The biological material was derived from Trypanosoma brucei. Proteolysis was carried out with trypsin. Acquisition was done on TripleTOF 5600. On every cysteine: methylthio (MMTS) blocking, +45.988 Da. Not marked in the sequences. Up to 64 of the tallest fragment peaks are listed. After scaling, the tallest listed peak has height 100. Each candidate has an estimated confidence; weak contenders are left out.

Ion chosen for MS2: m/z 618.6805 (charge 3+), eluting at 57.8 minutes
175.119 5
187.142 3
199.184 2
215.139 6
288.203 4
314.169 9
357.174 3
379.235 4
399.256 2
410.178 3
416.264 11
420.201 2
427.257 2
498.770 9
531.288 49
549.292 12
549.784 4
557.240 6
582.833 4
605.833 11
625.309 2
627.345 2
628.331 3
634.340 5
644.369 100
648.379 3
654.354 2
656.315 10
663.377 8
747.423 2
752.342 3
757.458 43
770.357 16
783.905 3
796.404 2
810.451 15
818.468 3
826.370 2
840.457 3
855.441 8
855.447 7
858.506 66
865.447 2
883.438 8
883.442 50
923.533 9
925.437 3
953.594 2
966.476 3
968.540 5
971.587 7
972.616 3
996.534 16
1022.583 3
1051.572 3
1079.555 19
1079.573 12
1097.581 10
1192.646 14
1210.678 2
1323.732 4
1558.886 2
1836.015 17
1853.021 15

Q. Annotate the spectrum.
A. 175.119 y1+ | 288.203 y2+ | 416.264 y3+ | 531.288 y4+ | 644.369 y5+ | 757.458 y6+ | 379.235 y6++ | 858.506 y7+ | 971.587 y8+ | 410.178 b4+ | 557.240 b5+ | 656.315 b6+ | 357.174 b7++ | 770.357 b8+ | 883.442 b9+ | 996.534 b10+ | 498.770 b10++ | 1097.581 b11+ | 549.292 b11++ | 1210.678 b12+ | 605.833 b12++ | 1323.732 b13+ | 783.905 b15++ | 840.457 b16++ | 627.345 y5-NH3+ | 314.169 y5-NH3++ | 953.594 y8-H2O+ | 752.342 b8-H2O+ | 865.447 b9-H2O+ | 1079.555 b11-H2O+ | 1192.646 b12-H2O+ | 855.447 a9+ | 968.540 a10+ | 187.142 internal LT-CO | 215.139 internal LT | 549.784 b11++ M+1

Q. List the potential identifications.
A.
#1 SQGHFVGGLLTLLDQIR (99%)
Probably co-isolated: VDVIFFEVLR (2+), giving 427.257 b4+ | 663.377 y5+ | 810.451 y6+ | 923.533 y7+